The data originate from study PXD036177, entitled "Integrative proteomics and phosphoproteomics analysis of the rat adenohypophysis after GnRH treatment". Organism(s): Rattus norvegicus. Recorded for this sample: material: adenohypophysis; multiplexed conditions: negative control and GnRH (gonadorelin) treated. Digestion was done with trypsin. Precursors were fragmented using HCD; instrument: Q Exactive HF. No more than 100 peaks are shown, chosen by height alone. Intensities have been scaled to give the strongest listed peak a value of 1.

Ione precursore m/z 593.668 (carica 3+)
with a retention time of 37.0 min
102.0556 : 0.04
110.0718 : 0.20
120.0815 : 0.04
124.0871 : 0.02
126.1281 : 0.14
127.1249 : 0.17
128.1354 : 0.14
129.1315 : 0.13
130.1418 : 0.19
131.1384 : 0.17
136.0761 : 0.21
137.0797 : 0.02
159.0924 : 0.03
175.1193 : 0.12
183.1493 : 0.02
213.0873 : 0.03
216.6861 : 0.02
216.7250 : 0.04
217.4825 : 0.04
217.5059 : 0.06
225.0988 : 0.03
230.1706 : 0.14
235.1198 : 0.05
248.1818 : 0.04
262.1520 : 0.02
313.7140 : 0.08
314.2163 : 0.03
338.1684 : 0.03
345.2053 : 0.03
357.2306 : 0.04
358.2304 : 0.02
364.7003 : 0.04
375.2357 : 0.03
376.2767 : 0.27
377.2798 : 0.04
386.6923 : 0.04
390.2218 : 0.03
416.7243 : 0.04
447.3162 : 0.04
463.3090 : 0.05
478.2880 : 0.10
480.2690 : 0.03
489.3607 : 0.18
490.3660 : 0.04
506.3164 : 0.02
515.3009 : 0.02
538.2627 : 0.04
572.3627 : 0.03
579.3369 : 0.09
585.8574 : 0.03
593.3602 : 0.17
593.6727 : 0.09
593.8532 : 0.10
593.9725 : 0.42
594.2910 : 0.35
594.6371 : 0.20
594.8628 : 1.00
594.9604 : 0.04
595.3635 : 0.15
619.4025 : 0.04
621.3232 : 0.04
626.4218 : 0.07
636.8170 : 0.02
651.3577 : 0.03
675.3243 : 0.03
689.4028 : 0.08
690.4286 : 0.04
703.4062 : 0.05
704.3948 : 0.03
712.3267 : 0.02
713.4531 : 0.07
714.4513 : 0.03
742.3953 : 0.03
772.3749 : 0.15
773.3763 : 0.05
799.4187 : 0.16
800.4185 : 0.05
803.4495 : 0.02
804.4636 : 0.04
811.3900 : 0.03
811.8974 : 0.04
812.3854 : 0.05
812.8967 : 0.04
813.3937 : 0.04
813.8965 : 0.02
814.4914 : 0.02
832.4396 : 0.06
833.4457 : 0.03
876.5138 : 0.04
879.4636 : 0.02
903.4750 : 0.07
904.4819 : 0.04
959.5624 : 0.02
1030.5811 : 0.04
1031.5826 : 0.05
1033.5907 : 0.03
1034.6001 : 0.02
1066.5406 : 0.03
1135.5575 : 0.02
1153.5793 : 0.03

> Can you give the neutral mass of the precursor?
1777.982 Da, found by subtracting 1.00728 from the m/z and multiplying the difference by 3.

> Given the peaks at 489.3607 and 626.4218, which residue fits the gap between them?
Taking the difference yields 137.0611, in agreement with histidine (H), residue mass 137.0589.

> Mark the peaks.
376.2767 = y1 +K[TMT6plex] | 489.3607 = y2 +L | 626.4218 = y3 +H | 313.7140 = y3++ | 713.4531 = y4 +S | 357.2306 = y4++ | 876.5138 = y5 +Y | 651.3577 = y9++ | 478.2880 = b2 +[TMT6plex]-FT | 703.4062 = b4 +PQ | 832.4396 = b5 +E | 903.4750 = b6 +A | 1066.5406 = b7 +Y | 1153.5793 = b8 +S | 1135.5575 = b8-H2O | 636.8170 = b9-H2O++ | 102.0556 = imm(E) | 110.0718 = imm(H) | 120.0815 = imm(F) | 136.0761 = imm(Y) | 230.1706 = cleaved tag | 126.1281 = reporter | 127.1249 = reporter | 128.1354 = reporter | 129.1315 = reporter | 130.1418 = reporter | 131.1384 = reporter | 137.0797 = imm(Y) iso1 | 314.2163 = y3++ iso1 | 377.2798 = y1 iso1 | 490.3660 = y2 iso1 | 714.4513 = y4 iso1 | 833.4457 = b5 iso1 | 904.4819 = b6 iso1

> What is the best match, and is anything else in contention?
[TMT6plex]-FTPQEAYSHLK[TMT6plex] (99%)
Apparently also in the isolation window: [TMT6plex]-SYVYGPIPHTFDR (3+, m/z 594.31): 175.1193 = y1 | 480.2690 = b2 | 538.2627 = y4 | 579.3369 = b3 | 675.3243 = y5 | 742.3953 = b4 | 772.3749 = y6 | 799.4187 = b5